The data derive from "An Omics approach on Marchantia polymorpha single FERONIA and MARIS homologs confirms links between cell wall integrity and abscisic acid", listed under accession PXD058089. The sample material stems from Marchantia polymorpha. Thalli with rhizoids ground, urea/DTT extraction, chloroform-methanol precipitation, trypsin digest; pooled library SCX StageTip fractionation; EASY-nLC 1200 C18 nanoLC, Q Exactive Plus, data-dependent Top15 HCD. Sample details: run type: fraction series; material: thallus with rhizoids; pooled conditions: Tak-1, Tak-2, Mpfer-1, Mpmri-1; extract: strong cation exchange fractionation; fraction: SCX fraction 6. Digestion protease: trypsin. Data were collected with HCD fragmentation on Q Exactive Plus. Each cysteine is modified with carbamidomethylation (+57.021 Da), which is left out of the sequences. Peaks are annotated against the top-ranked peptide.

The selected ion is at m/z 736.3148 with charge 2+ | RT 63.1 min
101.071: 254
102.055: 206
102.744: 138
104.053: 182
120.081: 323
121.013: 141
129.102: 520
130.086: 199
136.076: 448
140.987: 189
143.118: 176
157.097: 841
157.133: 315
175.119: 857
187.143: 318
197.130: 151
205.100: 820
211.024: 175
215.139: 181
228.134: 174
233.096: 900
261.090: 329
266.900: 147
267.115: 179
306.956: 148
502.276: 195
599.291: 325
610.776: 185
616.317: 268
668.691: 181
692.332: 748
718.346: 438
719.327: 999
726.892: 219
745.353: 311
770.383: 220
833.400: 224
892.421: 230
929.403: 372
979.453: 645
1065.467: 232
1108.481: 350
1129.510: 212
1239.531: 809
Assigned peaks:
imm E 102.06
imm M 104.05
imm F 120.08
y1 175.12
a2 205.10
b2 233.10
internal-ME 261.09
y4 502.28
y5-NH3 599.29
y5 616.32
y6 745.35
y7 892.42
y8 979.45
y9 1108.48
y10 1239.53
Rank 1: TMMESFENNVNR (0.90)
Molecular formula: C59H94N18O22S2
Precursor error: -5.5 ppm
Observed mass: 1470.615 Da
Stretches of unproven order: T1-M2, N9-N11